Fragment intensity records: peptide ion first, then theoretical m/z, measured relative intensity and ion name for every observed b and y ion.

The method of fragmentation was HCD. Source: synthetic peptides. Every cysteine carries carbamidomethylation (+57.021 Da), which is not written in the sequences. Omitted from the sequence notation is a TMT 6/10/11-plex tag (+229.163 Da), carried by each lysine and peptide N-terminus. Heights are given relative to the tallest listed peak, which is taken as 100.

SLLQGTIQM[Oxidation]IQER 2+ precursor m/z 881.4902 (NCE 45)
317.202 ... 100 "b1"
430.286 ... 73 "b2"
175.119 ... 51 "y1"
543.370 ... 47 "b3"
829.498 ... 27 "b6"
671.429 ... 26 "b4"
728.450 ... 23 "b5"
545.304 ... 13 "y4"
432.220 ... 9 "y3"
304.162 ... 8 "y2"
942.582 ... 7 "b7"
1070.641 ... 4 "b8"

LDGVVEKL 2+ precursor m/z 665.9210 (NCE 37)
458.281 ... 100 "b2"
873.561 ... 54 "y6"
614.371 ... 48 "b4"
343.254 ... 43 "b1"
489.360 ... 39 "y2"
717.471 ... 35 "y4"
988.588 ... 33 "y7"
600.374 ... 32 "b7^2+"
713.440 ... 32 "b5"
842.482 ... 30 "b6"
618.402 ... 28 "y3"
515.303 ... 24 "b3"

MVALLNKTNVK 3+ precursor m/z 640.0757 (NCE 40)
361.211 ... 100 "b1"
376.276 ... 71 "y1"
531.316 ... 69 "b3"
460.279 ... 62 "b2"
644.400 ... 56 "b4"
690.435 ... 34 "y4"
589.387 ... 30 "y3"
729.974 ... 27 "y9^2+"
779.508 ... 26 "y10^2+"
757.484 ... 24 "b5"
581.371 ... 23 "y6^2+"
475.344 ... 22 "y2"
722.442 ... 21 "b9^2+"
637.913 ... 18 "y7^2+"
614.896 ... 16 "b7^2+"
694.456 ... 16 "y8^2+"
524.350 ... 15 "y5^2+"
871.527 ... 14 "b6"
771.976 ... 9 "b10^2+"
665.420 ... 8 "b8^2+"
1161.736 ... 6 "y6"
1274.820 ... 4 "y7"
1047.693 ... 3 "y5"

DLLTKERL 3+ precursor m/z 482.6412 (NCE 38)
579.860 ... 100 "b6^2+"
458.281 ... 90 "b2"
345.197 ... 79 "b1"
515.339 ... 77 "b5^2+"
551.363 ... 74 "y7^2+"
494.821 ... 63 "y6^2+"
571.365 ... 40 "b3"
288.203 ... 36 "y2"
438.279 ... 17 "y5^2+"
132.102 ... 10 "y1"
672.413 ... 7 "b4"
417.246 ... 5 "y3"
875.551 ... 5 "y5"
387.755 ... 3 "y4^2+"

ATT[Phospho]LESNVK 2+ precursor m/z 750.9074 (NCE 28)
918.546 ... 100 "y6"
376.276 ... 68 "y1"
676.419 ... 65 "y4"
805.462 ... 50 "y5"
402.255 ... 41 "b2"
301.207 ... 34 "b1"
825.396 ... 25 "b5"
583.269 ... 16 "b3"
589.387 ... 15 "y3"
475.344 ... 14 "y2"
1125.539 ... 13 "b8"
696.353 ... 6 "b4"
1200.607 ... 6 "y8"
1026.471 ... 4 "b7"

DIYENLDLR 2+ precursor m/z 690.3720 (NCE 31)
1092.541 ... 100 "b7"
288.203 ... 92 "y2"
345.197 ... 24 "b1"
1035.547 ... 24 "y8"
864.430 ... 23 "b5"
750.387 ... 21 "b4"
175.119 ... 20 "y1"
621.345 ... 16 "b3"
922.463 ... 15 "y7"
458.281 ... 14 "b2"
630.357 ... 10 "y5"
977.514 ... 10 "b6"
1205.625 ... 9 "b8"
759.400 ... 4 "y6"
403.230 ... 3 "y3"
516.314 ... 2 "y4"

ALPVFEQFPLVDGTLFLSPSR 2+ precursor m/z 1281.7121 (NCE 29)
414.291 ... 100 "b2"
977.541 ... 78 "y9"
1401.774 ... 63 "y13"
1161.651 ... 44 "b8"
301.207 ... 37 "b1"
1014.582 ... 26 "b7"
1585.883 ... 26 "b12"
610.413 ... 22 "b4"
886.524 ... 21 "b6"
1548.842 ... 21 "y14"
757.481 ... 17 "b5"
1092.568 ... 15 "y10"
446.236 ... 12 "y4"
1805.943 ... 12 "y16"
359.204 ... 11 "y3"
1676.901 ... 11 "y15"
1953.012 ... 11 "y17"
1075.070 ... 9 "y19^2+"
1131.612 ... 7 "y20^2+"
1470.856 ... 7 "b11"
706.388 ... 6 "y6"
559.320 ... 5 "y5"
1191.637 ... 5 "y11"
1371.787 ... 5 "b10"
511.344 ... 4 "b3"
819.472 ... 4 "y7"
175.119 ... 3 "y1"
1304.721 ... 3 "y12"
920.520 ... 2 "y8"
1258.703 ... 2 "b9"
1743.952 ... 2 "b14"
1857.036 ... 2 "b15"
1642.904 ... 1 "b13"

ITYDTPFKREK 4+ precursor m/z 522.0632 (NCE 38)
455.287 ... 100 "y7^3+"
722.392 ... 33 "b4"
343.254 ... 7 "b1"
444.302 ... 6 "b2"
421.604 ... 5 "y6^3+"
581.666 ... 5 "y10^3+"
376.276 ... 3 "y1"
505.318 ... 3 "y2"
607.365 ... 3 "b3"
631.903 ... 2 "y6^2+"
682.427 ... 2 "y7^2+"
823.440 ... 2 "b5"
871.996 ... 2 "y10^2+"

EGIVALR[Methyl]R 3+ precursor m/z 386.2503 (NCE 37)
416.234 ... 100 "b2"
175.119 ... 81 "y1"
529.318 ... 65 "b3"
359.213 ... 22 "b1"
628.387 ... 21 "b4"
399.769 ... 16 "y7^2+"
699.424 ... 11 "b5"
314.716 ... 6 "y5^2+"
265.182 ... 4 "y4^2+"
345.236 ... 4 "y2"
229.664 ... 3 "y3^2+"
458.320 ... 3 "y3"
173.121 ... 2 "y2^2+"
798.531 ... 2 "y7"

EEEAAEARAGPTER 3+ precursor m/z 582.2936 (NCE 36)
429.233 ... 100 "y8^2+"
175.119 ... 44 "y1"
888.415 ... 38 "b6"
785.881 ... 35 "b13^2+"
630.321 ... 27 "y6"
759.372 ... 27 "b5"
688.335 ... 25 "b4"
617.298 ... 22 "b3"
559.283 ... 18 "y5"
564.791 ... 17 "y11^2+"
558.280 ... 12 "b8^2+"
622.309 ... 11 "b10^2+"
721.360 ... 11 "b12^2+"
693.834 ... 10 "y13^2+"
488.255 ... 9 "b2"
629.313 ... 9 "y12^2+"
359.213 ... 7 "b1"
502.262 ... 6 "y4"
959.452 ... 4 "b7"
251.635 ... 3 "y4^2+"
304.162 ... 2 "y2"
393.714 ... 2 "y7^2+"
529.273 ... 2 "y10^2+"
593.799 ... 2 "b9^2+"
405.209 ... 1 "y3"
493.754 ... 1 "y9^2+"
670.836 ... 1 "b11^2+"

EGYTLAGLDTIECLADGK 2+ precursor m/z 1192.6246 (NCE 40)
433.297 ... 100 "y2"
680.345 ... 46 "b4"
579.298 ... 35 "b3"
793.429 ... 35 "b5"
864.466 ... 29 "b6"
376.276 ... 27 "y1"
921.488 ... 26 "b7"
1149.599 ... 26 "b9"
619.361 ... 23 "y4"
359.213 ... 20 "b1"
416.234 ... 20 "b2"
548.324 ... 17 "y3"
892.476 ... 16 "y6"
1021.519 ... 13 "y7"
1034.572 ... 12 "b8"
1250.647 ... 12 "b10"
1235.650 ... 11 "y9"
732.445 ... 10 "y5"
1520.783 ... 7 "y12"
1134.603 ... 6 "y8"
1350.677 ... 6 "y10"
1492.773 ... 5 "b12"
1591.820 ... 5 "y13"
1363.731 ... 4 "b11"
1951.952 ... 3 "b16"

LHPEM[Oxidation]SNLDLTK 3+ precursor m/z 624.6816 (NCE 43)
480.313 ... 100 "b2"
343.254 ... 56 "b1"
477.323 ... 40 "y2"
376.276 ... 31 "y1"
353.708 ... 30 "b4^2+"
590.407 ... 26 "y3"
705.434 ... 21 "y4"
706.409 ... 13 "b4"
427.226 ... 11 "b5^2+"
240.660 ... 5 "b2^2+"
818.518 ... 5 "y5"
289.187 ... 3 "b3^2+"
527.763 ... 3 "b7^2+"
470.742 ... 2 "b6^2+"
932.561 ... 2 "y6"
577.366 ... 1 "b3"
1019.593 ... 1 "y7"

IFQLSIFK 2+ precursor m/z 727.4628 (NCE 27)
343.254 ... 100 "b1"
723.460 ... 82 "y4"
523.344 ... 80 "y2"
376.276 ... 70 "y1"
1111.671 ... 66 "y7"
731.465 ... 63 "b4"
618.381 ... 52 "b3"
818.497 ... 45 "b5"
490.323 ... 41 "b2"
836.544 ... 41 "y5"
931.581 ... 39 "b6"
636.428 ... 28 "y3"
964.603 ... 22 "y6"
1078.650 ... 18 "b7"